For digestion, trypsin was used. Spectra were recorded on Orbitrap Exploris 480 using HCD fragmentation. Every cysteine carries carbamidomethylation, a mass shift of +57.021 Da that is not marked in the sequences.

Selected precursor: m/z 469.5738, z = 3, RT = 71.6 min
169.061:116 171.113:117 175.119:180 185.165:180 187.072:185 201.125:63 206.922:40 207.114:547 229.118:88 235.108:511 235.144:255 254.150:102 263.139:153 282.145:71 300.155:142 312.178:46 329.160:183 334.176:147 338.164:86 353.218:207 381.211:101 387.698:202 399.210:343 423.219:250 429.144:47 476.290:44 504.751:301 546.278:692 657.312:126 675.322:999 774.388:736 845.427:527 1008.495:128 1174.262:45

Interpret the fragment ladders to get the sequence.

Charge 3+ and m/z 469.5738 put the neutral mass of the precursor at 1405.700 Da.

y ladder (C-terminus first), start = water + proton (19.018):
y1 175.119: +156.101 = R
y2 312.178: +137.059 = H
y3 399.210: +87.032 = S
y4 546.278: +147.068 = F
y5 675.322: +129.044 = E
y6 774.388: +99.066 = V
y7 845.427: +71.039 = A
What remains between the final y ion and the whole peptide (MH+)? 561.28 = residues not identified by this step

For the b series, read from the N-terminus and start from a proton (1.007):
b? 187.072: +186.065 = a gap consistent with W, or A + D, or E + G
b? 300.155: +113.083 = L/I
b? 1008.495: +708.340 = residues not identified by this step
MH+ minus water minus the last b ion: 380.20 = residues not identified by this step

From b 300.155, y 845.427 and the neutral mass: 262.13 = a gap consistent with V + Y

From these steps alone: <186.065>L<262.13>AVEFSHR. Read L as L or I.

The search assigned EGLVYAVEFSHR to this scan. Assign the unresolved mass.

EG accounts for the 186.065 gap (calc. 186.064).
VY accounts for the 262.13 gap (calc. 262.132).
The whole peptide comes to 1405.699 Da, against 1405.700 measured.

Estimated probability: 0.99
Assignments: y1 +R 175.119, y2 +H 312.178, y3 +S 399.210, y4 +F 546.278, y5 +E 675.322, y5(2+) 338.164, y6 +V 774.388, y6(2+) 387.698, y7 +A 845.427, y7(2+) 423.219, y8(2+) +Y 504.751, b2 +EG 187.072, b3 +L 300.155, b9 1008.495, y5-H2O 657.312, y5-H2O(2+) 329.160, b2-H2O 169.061, b3-H2O 282.145, b4-H2O 381.211, internal GL 171.113, internal VE-CO 201.125, internal YA-CO 207.114, internal VE 229.118, internal YA 235.108, internal VY-CO 235.144, internal VY 263.139, internal VYA 334.176